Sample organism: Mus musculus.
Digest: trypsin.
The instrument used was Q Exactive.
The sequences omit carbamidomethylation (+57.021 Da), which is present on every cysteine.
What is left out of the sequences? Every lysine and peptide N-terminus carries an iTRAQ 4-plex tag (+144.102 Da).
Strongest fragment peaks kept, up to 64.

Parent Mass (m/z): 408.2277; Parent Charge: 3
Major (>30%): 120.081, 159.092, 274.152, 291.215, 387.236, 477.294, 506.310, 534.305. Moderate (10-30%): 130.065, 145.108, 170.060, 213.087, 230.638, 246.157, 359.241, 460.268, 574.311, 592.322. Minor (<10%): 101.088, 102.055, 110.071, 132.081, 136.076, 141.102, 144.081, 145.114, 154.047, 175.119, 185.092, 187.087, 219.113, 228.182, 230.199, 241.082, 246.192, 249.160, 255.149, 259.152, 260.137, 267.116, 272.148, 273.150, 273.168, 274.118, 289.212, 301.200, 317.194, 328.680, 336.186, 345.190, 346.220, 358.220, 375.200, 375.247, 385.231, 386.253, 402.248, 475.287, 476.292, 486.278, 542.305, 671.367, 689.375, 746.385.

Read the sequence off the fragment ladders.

The precursor ion at m/z 408.2277 carries charge 3+, so its neutral mass is 1221.661 Da.

With water plus a proton (19.018) as the starting point, the y ladder from the C-terminus reads:
y1 291.215: +272.197 = K(+144.10)
y2 477.294: +186.079 = W
y3 592.322: +115.028 = D
y4 689.375: +97.053 = P
End of the y ladder to MH+: 533.29 = an unassigned stretch

Stepping through the b ions from the N-terminus, beginning from a proton (1.007):
b1 274.152: +273.145 = E with the terminal +144.10
b2 387.236: +113.084 = L/I
b3 534.305: +147.069 = F
b5 746.385: +212.080 = a gap (could be D + P, in either order)
Taking water and the last b ion from MH+ leaves 458.27 = a gap (could be K(+144.10) + W, in either order)

With a calculated mass of 1221.664 Da, ELFPDWK is the matched peptide. These steps cannot tell L from I.

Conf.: near certain
Matched peaks:
- 291.215: y1
- 477.294: y2
- 387.236: b2
- 274.152: b1
- 120.081: imm(F)
- 159.092: imm(W)
- 534.305: b3
- 506.310: a3
- 246.157: a1
- 145.108: tag ion
- 230.638: y2-NH3 2+
- 213.087: internal PD
- 592.322: y3
- 574.311: y3-H2O
- 460.268: y2-NH3
- 359.241: a2
- 185.092: internal PD-CO
- 671.367: y4-H2O
- 102.055: imm(E)
- 336.186: y4-H2O 2+
- 746.385: b5
- 345.190: y4 2+
- 689.375: y4